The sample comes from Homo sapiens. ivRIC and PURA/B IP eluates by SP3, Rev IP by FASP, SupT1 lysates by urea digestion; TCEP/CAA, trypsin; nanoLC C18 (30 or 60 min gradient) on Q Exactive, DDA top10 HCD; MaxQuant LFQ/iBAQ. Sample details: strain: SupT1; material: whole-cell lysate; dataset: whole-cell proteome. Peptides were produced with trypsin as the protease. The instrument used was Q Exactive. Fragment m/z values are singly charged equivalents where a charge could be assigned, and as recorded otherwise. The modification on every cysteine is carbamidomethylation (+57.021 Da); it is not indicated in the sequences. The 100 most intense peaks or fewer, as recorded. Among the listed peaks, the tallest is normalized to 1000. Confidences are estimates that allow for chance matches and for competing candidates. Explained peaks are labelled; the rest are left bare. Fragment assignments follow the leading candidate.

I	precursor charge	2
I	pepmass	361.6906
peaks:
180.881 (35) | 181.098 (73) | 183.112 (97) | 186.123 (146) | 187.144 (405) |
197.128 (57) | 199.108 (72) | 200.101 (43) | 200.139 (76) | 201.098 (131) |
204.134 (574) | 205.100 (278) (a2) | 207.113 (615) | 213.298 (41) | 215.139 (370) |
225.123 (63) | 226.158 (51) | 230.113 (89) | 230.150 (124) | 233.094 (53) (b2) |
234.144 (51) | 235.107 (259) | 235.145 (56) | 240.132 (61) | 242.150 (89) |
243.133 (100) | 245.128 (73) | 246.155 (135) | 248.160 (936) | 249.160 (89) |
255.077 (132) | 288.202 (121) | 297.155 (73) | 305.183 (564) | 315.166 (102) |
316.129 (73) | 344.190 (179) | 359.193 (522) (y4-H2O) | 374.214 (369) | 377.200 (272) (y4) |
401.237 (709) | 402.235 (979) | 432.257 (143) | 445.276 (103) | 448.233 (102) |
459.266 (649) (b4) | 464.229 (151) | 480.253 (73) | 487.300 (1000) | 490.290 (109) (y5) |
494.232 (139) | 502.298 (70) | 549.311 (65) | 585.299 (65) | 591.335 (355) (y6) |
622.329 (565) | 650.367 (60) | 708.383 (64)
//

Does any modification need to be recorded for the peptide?
Negative.

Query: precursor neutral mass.
Neutral mass: 721.367 Da; formula: (m/z − 1.00728) × 2.

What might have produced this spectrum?
  MTLLTSG 0.95

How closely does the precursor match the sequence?
m/z calculated: 361.6913. Resulting error: -1.9 ppm.

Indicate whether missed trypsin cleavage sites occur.
None present.